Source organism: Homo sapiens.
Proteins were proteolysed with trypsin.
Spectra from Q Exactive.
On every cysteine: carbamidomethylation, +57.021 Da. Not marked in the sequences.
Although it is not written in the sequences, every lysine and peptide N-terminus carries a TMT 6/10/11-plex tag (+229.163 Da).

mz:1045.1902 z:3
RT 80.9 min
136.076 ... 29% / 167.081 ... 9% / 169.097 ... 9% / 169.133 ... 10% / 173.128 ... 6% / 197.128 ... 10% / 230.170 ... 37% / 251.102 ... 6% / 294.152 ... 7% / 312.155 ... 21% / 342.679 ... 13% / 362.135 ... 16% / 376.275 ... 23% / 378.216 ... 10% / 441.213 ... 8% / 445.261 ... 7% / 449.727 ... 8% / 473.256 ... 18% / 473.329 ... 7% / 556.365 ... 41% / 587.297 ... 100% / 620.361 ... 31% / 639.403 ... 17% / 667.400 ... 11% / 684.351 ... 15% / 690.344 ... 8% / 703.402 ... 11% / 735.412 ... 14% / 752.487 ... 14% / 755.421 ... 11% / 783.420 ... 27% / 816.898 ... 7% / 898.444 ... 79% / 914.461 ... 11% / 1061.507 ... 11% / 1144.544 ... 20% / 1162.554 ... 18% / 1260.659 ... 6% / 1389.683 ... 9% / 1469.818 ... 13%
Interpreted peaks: y1 +K 376.275, y3 +PM[Oxidation] 620.361, y5 +IT[Phospho] 914.461, b2 +NE 473.256, b3 +N 587.297, b4 +P 684.351, b5 +V 783.420, b6 +D 898.444, b7 +Y 1061.507, b8 +T 1162.554, b10 +VQ 1389.683, y3-CH4SO 556.365, y4-H3PO4 703.402, b8-H2O 1144.544, a2 445.261, a5 755.421, internal PV-CO 169.133, internal PV 197.128, internal PVD 312.155, Y immonium 136.076, tag ion 230.170
Possible sequences: {"NENPVDYTVQIPPSTTYAIT[Phospho]PM[Oxidation]K": "98%"}
Modified residues: phosphorylation on T20 and oxidation on M22
Chemical formula: C131[13C]8H220N29[15N]2O46PS
Theoretical neutral mass: 3132.5496 Da
Share of listed intensity explained: 74%
From protein: Interleukin enhancer-binding factor 3 (ILF3, Q12906)
Protein positions: 349-371
Organism: Homo sapiens
Neutral mass: 3132.549 Da
Residues the ladder does not order: N1-E2, V9-Q10, I11-A18, I19-T20, P21-M22